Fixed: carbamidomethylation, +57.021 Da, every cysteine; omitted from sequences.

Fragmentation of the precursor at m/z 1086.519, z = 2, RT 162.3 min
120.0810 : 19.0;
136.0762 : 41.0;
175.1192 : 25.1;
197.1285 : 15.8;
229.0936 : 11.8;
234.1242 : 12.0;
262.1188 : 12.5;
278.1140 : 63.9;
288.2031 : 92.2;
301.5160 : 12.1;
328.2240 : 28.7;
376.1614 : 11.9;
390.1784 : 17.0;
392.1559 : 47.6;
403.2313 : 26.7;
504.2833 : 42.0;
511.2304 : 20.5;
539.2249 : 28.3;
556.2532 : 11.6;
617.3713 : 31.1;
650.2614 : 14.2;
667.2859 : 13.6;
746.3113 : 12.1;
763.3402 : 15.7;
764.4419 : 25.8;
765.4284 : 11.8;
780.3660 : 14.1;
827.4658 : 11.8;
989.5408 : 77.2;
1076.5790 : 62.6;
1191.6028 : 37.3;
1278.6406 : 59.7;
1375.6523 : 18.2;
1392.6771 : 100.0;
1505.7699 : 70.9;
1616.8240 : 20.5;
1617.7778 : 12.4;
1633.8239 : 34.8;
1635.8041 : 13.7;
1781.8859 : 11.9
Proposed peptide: YNNFQLNSDSPQFLTDLR - very high, 99%
Mods: none; Formula: C96H142N26O32; Protein's organism: Gallus gallus
Peak annotations: Imm-F 120.0810; Imm-Y 136.0762; y1 175.1192; internal NN 229.0936; internal NF-CO 234.1242; internal NF 262.1188; b2 278.1140; y2 288.2031; internal NNF 376.1614; internal NFQ 390.1784; b3 392.1559; y3 403.2313; y4 504.2833; a4 511.2304; b4 539.2249; y5 617.3713; b5-NH3 650.2614; b5 667.2859; b6-NH3 763.3402; y6 764.4419; b6 780.3660; y8 989.5408; y9 1076.5790; y10 1191.6028; y11 1278.6406; y12-NH3 1375.6523; y12 1392.6771; y13 1505.7699; y14 1633.8239

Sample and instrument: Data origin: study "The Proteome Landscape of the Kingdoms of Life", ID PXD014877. Sample conditions: organism: Gallus gallus; fraction: high-pH fraction 7. The proteins were cleaved with trypsin. For these measurements the instrument was Q Exactive and fragmentation was done by HCD.